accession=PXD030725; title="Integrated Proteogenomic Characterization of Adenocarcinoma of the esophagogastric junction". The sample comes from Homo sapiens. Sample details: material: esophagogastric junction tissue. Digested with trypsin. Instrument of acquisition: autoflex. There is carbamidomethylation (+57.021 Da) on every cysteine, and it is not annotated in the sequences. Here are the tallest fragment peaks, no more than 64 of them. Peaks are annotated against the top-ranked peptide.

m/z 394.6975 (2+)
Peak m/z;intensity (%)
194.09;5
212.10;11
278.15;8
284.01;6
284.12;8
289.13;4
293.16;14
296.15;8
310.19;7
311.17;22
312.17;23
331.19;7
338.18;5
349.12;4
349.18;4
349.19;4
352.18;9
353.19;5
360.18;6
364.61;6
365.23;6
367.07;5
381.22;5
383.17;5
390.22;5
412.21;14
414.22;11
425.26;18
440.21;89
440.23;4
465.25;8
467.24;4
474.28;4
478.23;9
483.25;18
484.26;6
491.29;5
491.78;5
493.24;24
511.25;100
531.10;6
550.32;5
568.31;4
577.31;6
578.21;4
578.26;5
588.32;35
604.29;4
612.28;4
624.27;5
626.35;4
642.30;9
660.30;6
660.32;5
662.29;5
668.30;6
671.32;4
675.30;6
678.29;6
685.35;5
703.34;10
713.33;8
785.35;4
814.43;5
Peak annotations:
* 194.09 = b2-H2O
* 212.10 = b2
* 278.15 = y2
* 293.16 = b3-H2O
* 311.17 = b3
* 349.19 = y3
* 440.21 = b4
* 478.23 = y4
* 493.24 = b5-H2O
* 511.25 = b5
* 577.31 = y5
* 624.27 = b6-H2O
* 642.30 = b6
Possible peptides:
* QT(-h2o)VEAMK (highly likely, 85%)
Mass error: -11.9 ppm
Share of listed intensity explained: 46%
Organism: Homo sapiens
Order not fixed by the main ion series: Q1-T2